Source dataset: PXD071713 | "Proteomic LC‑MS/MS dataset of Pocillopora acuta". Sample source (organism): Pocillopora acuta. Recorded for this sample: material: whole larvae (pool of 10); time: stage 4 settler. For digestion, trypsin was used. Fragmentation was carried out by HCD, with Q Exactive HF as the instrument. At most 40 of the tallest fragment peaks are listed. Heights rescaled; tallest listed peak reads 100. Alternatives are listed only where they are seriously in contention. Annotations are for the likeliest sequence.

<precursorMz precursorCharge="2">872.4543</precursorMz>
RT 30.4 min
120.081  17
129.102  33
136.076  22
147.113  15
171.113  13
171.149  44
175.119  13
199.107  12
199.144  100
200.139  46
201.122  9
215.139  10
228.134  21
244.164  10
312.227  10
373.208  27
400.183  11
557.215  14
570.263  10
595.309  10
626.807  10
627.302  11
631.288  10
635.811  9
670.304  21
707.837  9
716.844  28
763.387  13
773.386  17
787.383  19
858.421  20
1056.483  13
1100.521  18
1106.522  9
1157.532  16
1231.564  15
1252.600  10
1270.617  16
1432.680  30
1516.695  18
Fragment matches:
763.387 → y7
1106.522 → y10 +DDI
1432.680 → y13 +PTQ
716.844 → y13++
773.386 → y14++ +L
199.144 → b2 +VV
312.227 → b3 +L
707.837 → y13-H2O++
171.149 → a2
670.304 → int(PTQDDI)
Ranking:
  VVLPTQDDIKEETIGS | probable, 85%
Monoisotopic mass: 1742.8938 Da | Backbone bonds with an ion: 4 of 15 | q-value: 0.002 | Peptide ends: one end was not made by the enzyme | Order taken from the database: P4-Q6, D7-I9, K10-S16